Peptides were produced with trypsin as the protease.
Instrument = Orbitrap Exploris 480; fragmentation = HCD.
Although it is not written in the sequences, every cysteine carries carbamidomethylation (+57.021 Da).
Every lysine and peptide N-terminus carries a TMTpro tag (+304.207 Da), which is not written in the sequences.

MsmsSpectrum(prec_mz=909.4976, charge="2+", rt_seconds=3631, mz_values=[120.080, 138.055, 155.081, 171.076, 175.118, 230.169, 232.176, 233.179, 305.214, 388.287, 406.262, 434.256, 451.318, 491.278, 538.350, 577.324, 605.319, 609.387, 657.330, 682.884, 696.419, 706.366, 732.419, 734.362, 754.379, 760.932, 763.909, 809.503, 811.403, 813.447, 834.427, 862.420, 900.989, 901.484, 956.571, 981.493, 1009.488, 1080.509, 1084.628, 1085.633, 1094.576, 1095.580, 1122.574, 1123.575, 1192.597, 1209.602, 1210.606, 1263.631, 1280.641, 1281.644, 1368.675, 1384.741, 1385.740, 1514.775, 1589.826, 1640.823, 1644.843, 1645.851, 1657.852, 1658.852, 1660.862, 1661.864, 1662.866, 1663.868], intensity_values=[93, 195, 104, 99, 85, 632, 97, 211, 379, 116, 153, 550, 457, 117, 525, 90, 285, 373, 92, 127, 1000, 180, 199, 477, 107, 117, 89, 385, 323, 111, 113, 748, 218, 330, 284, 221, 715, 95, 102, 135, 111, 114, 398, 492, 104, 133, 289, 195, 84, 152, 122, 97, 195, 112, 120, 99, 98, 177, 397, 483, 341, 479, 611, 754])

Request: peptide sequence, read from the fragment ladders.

The precursor is at m/z 909.4976, its charge is 2+, and its neutral mass is 1816.981 Da.

The y ions, taken from the C-terminus, build up from water plus a proton (19.018):
y1 451.318: +432.300 = K(+304.21)
y2 538.350: +87.032 = S
y3 609.387: +71.037 = A
y4 696.419: +87.032 = S
y5 809.503: +113.084 = L/I
y6 956.571: +147.068 = F
y7 1084.628: +128.057 = Q
y ion 1384.741: +300.113 = a gap (could be H + Y, or N + W, in either order)
From the end of the y ladder to the whole peptide (MH+): 433.25 = E with the terminal +304.21

The b ions, taken from the N-terminus, build up from a proton (1.007):
b1 434.256: +433.249 = E with the terminal +304.21
b2 491.278: +57.022 = G
b3 605.319: +114.041 = N
b4 734.362: +129.043 = E
b5 862.420: +128.058 = Q
b6 1009.488: +147.068 = F
b7 1122.574: +113.086 = L/I
b8 1209.602: +87.028 = S
b9 1280.641: +71.039 = A
Subtract the last b ion from the whole peptide (MH+, less water): 519.34 = a gap (could be K(+304.21) + S, in either order)

The match is EGNEQFISASK (calculated mass 1816.982 Da). Telling L from I takes more than these masses.

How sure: almost certain
Marked peaks: immonium F = 120.080, intact tag = 305.214, a1 = 406.262, b1 = 434.256, y1 = 451.318, b2 = 491.278, y2 = 538.350, a3 = 577.324, b3 = 605.319, y3 = 609.387, y4 = 696.419, a4 = 706.366, b4 = 734.362, y5 = 809.503, a5 = 834.427, b5 = 862.420, p-NH3 2+ = 900.989, p-NH3 2+ 13C = 901.484, y6 = 956.571, a6 = 981.493, b6 = 1009.488, y7 = 1084.628, y7 13C = 1085.633, a7 = 1094.576, a7 13C = 1095.580, b7 = 1122.574, b7 13C = 1123.575, b8 = 1209.602, b9 = 1280.641, y10 = 1384.741